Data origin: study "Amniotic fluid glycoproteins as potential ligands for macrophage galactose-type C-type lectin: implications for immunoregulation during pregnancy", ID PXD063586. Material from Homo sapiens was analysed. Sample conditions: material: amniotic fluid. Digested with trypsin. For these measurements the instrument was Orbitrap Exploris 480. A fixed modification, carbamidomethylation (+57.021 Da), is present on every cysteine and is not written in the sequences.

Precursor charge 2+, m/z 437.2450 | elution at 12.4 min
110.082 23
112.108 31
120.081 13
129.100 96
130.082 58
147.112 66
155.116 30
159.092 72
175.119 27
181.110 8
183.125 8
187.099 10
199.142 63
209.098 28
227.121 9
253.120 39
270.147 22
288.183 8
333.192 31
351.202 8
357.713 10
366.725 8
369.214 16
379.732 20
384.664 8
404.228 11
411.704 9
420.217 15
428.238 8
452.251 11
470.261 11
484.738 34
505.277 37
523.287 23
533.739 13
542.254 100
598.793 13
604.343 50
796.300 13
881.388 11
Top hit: (+26.02)-DKVTAWK
Estimated probability: 85%
PTMs: an acetaldehyde adduct on the N-terminus
Monoisotopic mass: 872.4756 Da
Explained intensity: 39%
Bond coverage: 6 of 6
Residues whose order the peaks leave open: none
Peak labels:
* 147.112 = y1
* 159.092 = imm(W)
* 227.121 = b4-NH3²⁺
* 253.120 = b2-NH3
* 270.147 = b2
* 333.192 = y2
* 351.202 = b3-H2O
* 366.725 = y6²⁺
* 369.214 = b3
* 404.228 = y3
* 428.238 = precursor-H2O²⁺
* 452.251 = b4-H2O
* 470.261 = b4
* 505.277 = y4
* 523.287 = b5-H2O
* 604.343 = y5